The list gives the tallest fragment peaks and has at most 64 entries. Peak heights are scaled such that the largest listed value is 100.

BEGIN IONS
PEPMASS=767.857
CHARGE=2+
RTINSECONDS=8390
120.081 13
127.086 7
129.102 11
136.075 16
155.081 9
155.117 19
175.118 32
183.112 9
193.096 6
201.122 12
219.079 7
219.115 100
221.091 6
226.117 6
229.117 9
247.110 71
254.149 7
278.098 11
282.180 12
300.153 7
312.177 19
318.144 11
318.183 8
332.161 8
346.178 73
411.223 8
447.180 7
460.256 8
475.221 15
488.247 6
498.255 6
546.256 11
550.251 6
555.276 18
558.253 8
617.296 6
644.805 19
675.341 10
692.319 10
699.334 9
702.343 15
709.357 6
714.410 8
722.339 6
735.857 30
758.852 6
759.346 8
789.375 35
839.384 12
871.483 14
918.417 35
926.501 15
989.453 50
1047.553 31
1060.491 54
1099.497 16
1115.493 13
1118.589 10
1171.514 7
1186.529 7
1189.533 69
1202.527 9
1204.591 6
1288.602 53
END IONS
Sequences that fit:
1. M[Oxidation]VVEAAESFGWHR (99%)
Modified residues: oxidation on M1; Elemental formula: C68H99N19O20S; Share of listed intensity explained: 70%; Cleavages seen: 11 of 12; Observed mass: 1533.699 Da
Annotated peaks: 120.081 = F immonium | 175.118 = y1 | 183.112 = b2-CH4SO | 201.122 = internal VE-CO | 219.115 = a2 | 229.117 = internal VE | 247.110 = b2 | 282.180 = b3-CH4SO | 300.153 = internal VEA | 312.177 = y2 | 318.183 = a3 | 346.178 = b3 | 411.223 = b4-CH4SO | 475.221 = b4 | 498.255 = y3 | 546.256 = b5 | 555.276 = y4 | 617.296 = b6 | 644.805 = y11²⁺ | 702.343 = y5 | 735.857 = prec-CH4SO²⁺ | 758.852 = prec-H2O²⁺ | 759.346 = prec-NH3²⁺ | 789.375 = y6 | 918.417 = y7 | 989.453 = y8 | 1060.491 = y9 | 1171.514 = y10-H2O | 1189.533 = y10 | 1288.602 = y11

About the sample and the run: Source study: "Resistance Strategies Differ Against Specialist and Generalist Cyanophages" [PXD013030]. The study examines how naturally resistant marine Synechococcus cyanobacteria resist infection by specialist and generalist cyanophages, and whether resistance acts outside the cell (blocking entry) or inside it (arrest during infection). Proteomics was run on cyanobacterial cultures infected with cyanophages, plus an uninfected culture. Sample details: organism: Synechococcus; treatment: cyanophage infection. Digestion: trypsin. The instrument was Q Exactive, and the fragmentation method was HCD.